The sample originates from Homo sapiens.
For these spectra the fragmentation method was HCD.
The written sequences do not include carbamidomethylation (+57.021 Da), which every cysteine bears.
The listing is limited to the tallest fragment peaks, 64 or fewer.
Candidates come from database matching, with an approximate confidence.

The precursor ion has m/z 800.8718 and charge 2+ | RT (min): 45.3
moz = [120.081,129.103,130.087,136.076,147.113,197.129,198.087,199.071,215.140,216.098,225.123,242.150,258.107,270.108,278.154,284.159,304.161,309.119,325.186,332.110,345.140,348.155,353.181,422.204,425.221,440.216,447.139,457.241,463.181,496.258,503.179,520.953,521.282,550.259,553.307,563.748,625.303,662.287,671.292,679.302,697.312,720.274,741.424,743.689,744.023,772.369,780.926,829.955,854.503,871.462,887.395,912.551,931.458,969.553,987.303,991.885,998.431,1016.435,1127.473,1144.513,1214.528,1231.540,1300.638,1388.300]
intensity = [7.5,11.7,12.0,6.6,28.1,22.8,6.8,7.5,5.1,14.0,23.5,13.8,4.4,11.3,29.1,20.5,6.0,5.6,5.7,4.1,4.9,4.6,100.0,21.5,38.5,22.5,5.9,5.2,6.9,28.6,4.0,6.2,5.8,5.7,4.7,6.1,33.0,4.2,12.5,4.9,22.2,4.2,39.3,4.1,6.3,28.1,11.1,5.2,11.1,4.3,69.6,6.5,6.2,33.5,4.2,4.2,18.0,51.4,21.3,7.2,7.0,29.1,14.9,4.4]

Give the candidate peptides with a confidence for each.
  QLQSQEN(deam)FEAFMK (99%)

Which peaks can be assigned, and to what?
ion	m/z
y1	147.113
y2	278.154
y3	425.221
y4	496.258
y5	625.303
y6	772.369
y7	887.395
y8	1016.435
y10	1231.540
b2	242.150
b4	457.241
y1-H2O	129.103
y1-NH3	130.087
y8-H2O	998.431
y9-NH3	1127.473
y9-H2O++	563.748
y11-H2O++	671.292
b2-NH3	225.123
b3-NH3	353.181
b4-NH3	440.216
b6-NH3	697.312
QS-H2O internal	198.087
QS internal	216.098
QE internal	258.107
SQE internal	345.140
FEA internal	348.155
N(deam)FEA internal	463.181
imm F	120.081

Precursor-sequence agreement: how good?
The m/z should be 800.8692 in theory, so the error is +3.2 ppm.

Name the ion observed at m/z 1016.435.
The ion at m/z 1016.435 is y8, corresponding to the last 8 residues (ENFEAFMK), charge 1+.

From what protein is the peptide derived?
Fatty acid-binding protein, liver (FABP1, P07148), residues 8 to 20.